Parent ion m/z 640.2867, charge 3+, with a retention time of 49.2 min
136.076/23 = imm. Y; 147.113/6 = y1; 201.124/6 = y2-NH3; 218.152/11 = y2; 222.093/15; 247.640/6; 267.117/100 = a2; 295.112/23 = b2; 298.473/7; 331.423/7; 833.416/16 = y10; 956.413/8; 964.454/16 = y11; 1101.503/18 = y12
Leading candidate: MYADSIHHMGANGSGTAAK
Confidence in the match: strong
Modified residues: none | Formula: C79H123N25O27S2 | Theoretical neutral mass: 1917.8462 Da | Mass error: -4.1 ppm | Intensity explained: 83% | Backbone bonds with an ion: 6 of 18 | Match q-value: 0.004 | Protein: Dehydrogenase-like protein (LtaPh_2510800, A0A640KNF0) | Order not shown by the fragments: M1-Y2, A3-H7, G10-A17

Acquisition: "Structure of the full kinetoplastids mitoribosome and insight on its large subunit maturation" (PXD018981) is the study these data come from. Species listed for the study: Leishmania tarentolae and Trypanosoma cruzi cruzi. Digestion of the proteins employed trypsin. Spectra from Q Exactive, fragmentation method HCD.